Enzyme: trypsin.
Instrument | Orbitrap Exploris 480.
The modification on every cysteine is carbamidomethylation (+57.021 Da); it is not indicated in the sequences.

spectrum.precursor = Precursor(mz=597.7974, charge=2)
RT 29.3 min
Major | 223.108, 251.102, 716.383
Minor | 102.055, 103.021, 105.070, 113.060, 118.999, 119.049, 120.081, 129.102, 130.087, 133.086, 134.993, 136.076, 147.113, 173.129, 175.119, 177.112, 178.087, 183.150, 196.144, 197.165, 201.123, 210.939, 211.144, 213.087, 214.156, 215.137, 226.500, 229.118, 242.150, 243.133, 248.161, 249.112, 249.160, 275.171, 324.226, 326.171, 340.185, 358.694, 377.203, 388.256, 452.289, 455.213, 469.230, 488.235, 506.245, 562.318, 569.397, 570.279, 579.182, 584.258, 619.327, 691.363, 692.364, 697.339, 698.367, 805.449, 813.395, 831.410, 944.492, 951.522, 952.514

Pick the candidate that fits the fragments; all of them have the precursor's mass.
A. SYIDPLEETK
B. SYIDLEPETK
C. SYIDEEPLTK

A: SYIDPLEETK.

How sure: near certain, 99%
Annotated peaks:
* 102.055 = imm(E)
* 129.102 = y1-H2O
* 130.087 = y1-NH3
* 136.076 = imm(Y)
* 147.113 = y1
* 183.150 = internal PL-CO
* 201.123 = internal ID-CO
* 211.144 = internal PL
* 213.087 = internal DP
* 215.137 = internal LE-CO
* 223.108 = a2
* 229.118 = internal ID
* 243.133 = internal LE
* 248.161 = y2
* 251.102 = b2
* 326.171 = internal IDP
* 340.185 = internal PLE
* 358.694 = y6^2+
* 377.203 = y3
* 455.213 = internal DPLE
* 469.230 = internal PLEE
* 488.235 = y4-H2O
* 506.245 = y4
* 570.279 = internal PLEET
* 619.327 = y5
* 698.367 = y6-H2O
* 716.383 = y6
* 813.395 = y7-H2O
* 831.410 = y7
* 944.492 = y8